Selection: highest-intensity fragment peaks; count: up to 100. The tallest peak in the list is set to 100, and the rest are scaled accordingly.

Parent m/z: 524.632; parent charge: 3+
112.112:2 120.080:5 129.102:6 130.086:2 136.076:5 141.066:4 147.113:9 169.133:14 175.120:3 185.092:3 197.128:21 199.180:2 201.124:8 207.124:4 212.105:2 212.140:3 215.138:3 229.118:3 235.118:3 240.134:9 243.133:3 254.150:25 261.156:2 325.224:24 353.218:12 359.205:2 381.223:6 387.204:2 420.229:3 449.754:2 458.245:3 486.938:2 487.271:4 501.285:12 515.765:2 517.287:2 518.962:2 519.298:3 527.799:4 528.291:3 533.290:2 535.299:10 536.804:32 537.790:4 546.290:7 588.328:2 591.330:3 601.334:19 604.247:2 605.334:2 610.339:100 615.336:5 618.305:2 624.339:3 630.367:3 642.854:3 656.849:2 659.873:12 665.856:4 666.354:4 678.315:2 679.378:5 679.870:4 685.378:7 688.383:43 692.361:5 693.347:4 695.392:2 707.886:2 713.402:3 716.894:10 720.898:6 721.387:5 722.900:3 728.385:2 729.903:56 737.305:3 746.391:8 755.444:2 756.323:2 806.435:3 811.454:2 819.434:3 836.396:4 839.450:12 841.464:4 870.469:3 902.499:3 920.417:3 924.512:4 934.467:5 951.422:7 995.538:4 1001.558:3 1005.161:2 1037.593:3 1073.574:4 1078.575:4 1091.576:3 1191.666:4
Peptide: (+26)-LGGVFAVRPNPGPHK [more likely than not]
Precursor neutral mass: 1570.874 Da
Matched peaks:
- 147.113: y1
- 381.223: y3
- 535.299: y5
- 746.391: y7
- 902.499: y8
- 1001.558: y9
- 501.285: y9++
- 536.804: y10++
- 610.339: y11++
- 659.873: y12++
- 688.383: y13++
- 716.894: y14++
- 197.128: b2
- 254.150: b3
- 353.218: b4
- 1037.593: b10
- 519.298: b10++
- 1191.666: b12
- 129.102: y1-H2O
- 130.086: y1-NH3
- 528.291: y10-NH3++
- 679.870: y13-NH3++
- 112.112: a1
- 169.133: a2
- 325.224: a4
- 518.962: precursor-NH3+++
- 207.124: internal PH-CO
- 212.105: internal PN
- 235.118: internal PH
- 120.080: Imm-F

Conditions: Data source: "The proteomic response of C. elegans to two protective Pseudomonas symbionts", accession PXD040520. The sample derives from Caenorhabditis elegans. Sample details: material: whole body; genotype: wild type; treatment: Escherichia coli OP50 (control); time: 12 h post L4 (young adult); medium: peptone-free medium plates. The digestion used trypsin. How were the spectra acquired? On Orbitrap Fusion Lumos, using HCD.